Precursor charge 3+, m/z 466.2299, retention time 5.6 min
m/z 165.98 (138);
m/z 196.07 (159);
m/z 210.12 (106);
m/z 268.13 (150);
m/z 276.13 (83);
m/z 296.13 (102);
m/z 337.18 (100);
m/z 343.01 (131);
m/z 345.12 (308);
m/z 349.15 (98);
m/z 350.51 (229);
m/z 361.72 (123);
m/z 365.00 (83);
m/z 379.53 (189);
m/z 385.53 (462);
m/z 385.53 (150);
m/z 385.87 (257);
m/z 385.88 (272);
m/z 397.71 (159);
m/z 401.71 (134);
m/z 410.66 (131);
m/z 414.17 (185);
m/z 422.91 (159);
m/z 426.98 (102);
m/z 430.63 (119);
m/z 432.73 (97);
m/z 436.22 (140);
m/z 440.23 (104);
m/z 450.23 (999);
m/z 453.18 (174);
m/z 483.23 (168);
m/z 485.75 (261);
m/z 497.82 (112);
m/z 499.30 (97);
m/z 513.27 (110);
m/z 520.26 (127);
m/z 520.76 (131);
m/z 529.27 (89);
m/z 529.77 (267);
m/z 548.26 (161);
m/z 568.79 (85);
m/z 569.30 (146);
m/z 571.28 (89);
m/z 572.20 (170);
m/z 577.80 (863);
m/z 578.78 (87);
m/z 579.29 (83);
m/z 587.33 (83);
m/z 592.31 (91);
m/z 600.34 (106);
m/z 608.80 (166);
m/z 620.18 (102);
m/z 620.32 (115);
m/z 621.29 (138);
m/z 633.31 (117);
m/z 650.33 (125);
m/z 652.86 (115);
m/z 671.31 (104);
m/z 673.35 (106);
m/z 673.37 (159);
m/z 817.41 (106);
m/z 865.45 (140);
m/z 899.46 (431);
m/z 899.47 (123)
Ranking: {"(ac)-AEPSAPESKHKSS": "confident, 99%"}
Molecular formula: C58H93N17O23
Error: +3.5 ppm
Explained intensity: 36%
Bond coverage: 6 of 12
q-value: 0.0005
Protein: Dolichyl-diphosphooligosaccharide--protein glycosyltransferase subunit STT3B (Stt3b, Q3TDQ1)
Taxon: Mus musculus
Stretches of unproven order: A1-E2, S8-S13
Peak labels: y6(2+) 337.18, y11(3+) 385.53, y7(2+) 401.71, y4-H2O 440.23, y8(2+) 450.23, y9(2+) 485.75, y10-H2O(2+) 520.26, y10-NH3(2+) 520.76, y10(2+) 529.27, y11-H2O(2+) 568.79, y5-NH3 569.30, y11(2+) 577.80, int PESKH 579.29, y12-H2O(2+) 633.31, y6 673.37, y8 899.46

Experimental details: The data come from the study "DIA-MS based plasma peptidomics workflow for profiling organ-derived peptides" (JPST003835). organism=Mus musculus. Sample conditions: material: kidney; extract: endogenous peptide extract. Digestion: none; peptides measured without protease treatment. The spectra were recorded on timsTOF HT.